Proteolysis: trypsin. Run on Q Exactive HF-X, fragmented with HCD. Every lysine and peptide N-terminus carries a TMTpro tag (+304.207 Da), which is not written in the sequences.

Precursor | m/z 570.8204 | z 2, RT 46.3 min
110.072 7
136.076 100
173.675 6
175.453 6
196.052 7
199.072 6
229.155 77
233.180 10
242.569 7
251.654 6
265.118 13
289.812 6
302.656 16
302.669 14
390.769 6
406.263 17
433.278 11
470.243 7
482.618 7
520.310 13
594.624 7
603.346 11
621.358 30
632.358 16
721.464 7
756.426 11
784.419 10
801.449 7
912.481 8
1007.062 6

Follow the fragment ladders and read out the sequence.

Charge 2+ and m/z 570.8204 put the neutral mass of the precursor at 1139.626 Da.

Here is the b series, read from the N-terminus and starting from a proton (1.007):
b1 433.278: +432.271 = Q with the terminal +304.21
b2 520.310: +87.032 = S
b3 621.358: +101.048 = T
b4 784.419: +163.061 = Y
b5 912.481: +128.062 = Q
The last b ion falls 210.14 short of MH+ minus water, which corresponds to maybe L/I + P; order not shown

Result: QSTYQ[gap 210.14], incomplete where a mass is shown.

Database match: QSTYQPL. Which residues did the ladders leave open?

Gap 210.14 -> PL (210.137)
Total: 1139.615 Da calculated, 1139.626 Da from the precursor.

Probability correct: 0.90
Interpreted peaks: Y immonium = 136.08, y2 = 229.16, int TY = 265.12, b1 = 433.28, b2 = 520.31, b3-H2O = 603.35, b3 = 621.36, a4 = 756.43, b4 = 784.42, b5 = 912.48